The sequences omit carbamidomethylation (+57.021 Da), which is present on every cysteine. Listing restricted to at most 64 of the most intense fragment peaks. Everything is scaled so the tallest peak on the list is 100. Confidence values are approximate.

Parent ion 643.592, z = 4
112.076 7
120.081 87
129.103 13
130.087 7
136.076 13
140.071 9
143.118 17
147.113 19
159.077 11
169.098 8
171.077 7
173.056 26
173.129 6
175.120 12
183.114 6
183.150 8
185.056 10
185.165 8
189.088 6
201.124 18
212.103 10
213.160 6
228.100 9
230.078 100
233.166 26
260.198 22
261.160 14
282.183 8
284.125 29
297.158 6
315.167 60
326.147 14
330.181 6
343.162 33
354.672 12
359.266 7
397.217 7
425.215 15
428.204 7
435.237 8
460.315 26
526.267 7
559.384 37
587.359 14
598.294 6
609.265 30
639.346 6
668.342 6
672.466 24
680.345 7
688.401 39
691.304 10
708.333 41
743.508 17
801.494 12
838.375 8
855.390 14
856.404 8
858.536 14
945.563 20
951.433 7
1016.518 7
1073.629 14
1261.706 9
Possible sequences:
1. DGGIPADPNNVFLSTGASDAIVTVLK, probability 0.99
Elemental formula: C113H183N29O39 | Share of listed intensity explained: 70% | Bond coverage: 14 of 25 | Source protein: Alanine aminotransferase 1 (GPT, P24298) | Residues: 144-169 | Taxon: Homo sapiens | Observed mass: 2570.339 Da
Annotated peaks:
112.076 7 ?
120.081 87 immonium F
129.103 13 y1-H2O
130.087 7 y1-NH3
136.076 13 ?
140.071 9 ?
143.118 17 ?
147.113 19 y1
159.077 11 int(TG)
169.098 8 int(PA)
171.077 7 int(ST-H2O)
173.056 26 b2
173.129 6 int(LS-CO)
175.120 12 ?
183.114 6 int(LS-H2O)
183.150 8 ?
185.056 10 ?
185.165 8 int(IV-CO)
189.088 6 int(ST)
201.124 18 int(LS)
212.103 10 int(PN)
213.160 6 int(IV)
228.100 9 ?
230.078 100 b3
233.166 26 int(FL-CO)
260.198 22 y2
261.160 14 int(FL)
282.183 8 int(IPA)
284.125 29 int(PAD)
297.158 6 ?
315.167 60 a4
326.147 14 int(PNN)
330.181 6 ?
343.162 33 b4
354.672 12 ?
359.266 7 y3
397.217 7 ?
425.215 15 int(PNNV)
428.204 7 ?
435.237 8 ?
460.315 26 y4
526.267 7 ?
559.384 37 y5
587.359 14 ?
598.294 6 ?
609.265 30 int(PADPNN)
639.346 6 ?
668.342 6 ?
672.466 24 y6
680.345 7 ?
688.401 39 ?
691.304 10 ?
708.333 41 ?
743.508 17 y7
801.494 12 ?
838.375 8 ?
855.390 14 ?
856.404 8 ?
858.536 14 y8
945.563 20 y9
951.433 7 ?
1016.518 7 ?
1073.629 14 y11
1261.706 9 y13

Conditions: This sample is of Homo sapiens origin. Sample details: method: Q Exactive, LC-MS/MS. Proteins were subjected to digestion with trypsin. Fragmentation type: HCD.